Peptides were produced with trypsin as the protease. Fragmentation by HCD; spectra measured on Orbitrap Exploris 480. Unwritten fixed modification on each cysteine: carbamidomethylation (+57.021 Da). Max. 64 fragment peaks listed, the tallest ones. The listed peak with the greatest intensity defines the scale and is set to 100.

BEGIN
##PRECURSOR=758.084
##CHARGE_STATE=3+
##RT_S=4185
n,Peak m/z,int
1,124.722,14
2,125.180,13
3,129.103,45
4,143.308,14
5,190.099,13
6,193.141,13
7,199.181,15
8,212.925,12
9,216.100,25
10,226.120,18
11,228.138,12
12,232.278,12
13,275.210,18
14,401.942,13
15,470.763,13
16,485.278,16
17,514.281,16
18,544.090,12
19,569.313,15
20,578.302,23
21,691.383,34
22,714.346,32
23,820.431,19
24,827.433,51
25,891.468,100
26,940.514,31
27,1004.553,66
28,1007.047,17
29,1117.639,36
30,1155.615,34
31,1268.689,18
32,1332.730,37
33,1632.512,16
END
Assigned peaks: y2 +KK = 275.210; y5 +GMD = 578.302; y6 +L = 691.383; y7 +E = 820.431; y8 +A = 891.468; y9 +I = 1004.553; y10 +L = 1117.639; y12 +SQ = 1332.730; b5 = 485.278; b7 +DN = 714.346; b8 +L = 827.433; b9 +L = 940.514; b9 2+ = 470.763; b10 2+ +S = 514.281; b11 +Q = 1155.615; b12 +L = 1268.689; y1-H2O = 129.103; b2-H2O = 226.120; int. SQ = 216.100; int. NL = 228.138
Proposed peptide: DKGALDNLLSQLIAELGMDKK
Confidence: strong
Chemical formula: C98H170N26O33S | Theoretical neutral mass: 2271.2144 Da | Share of listed intensity explained: 78% | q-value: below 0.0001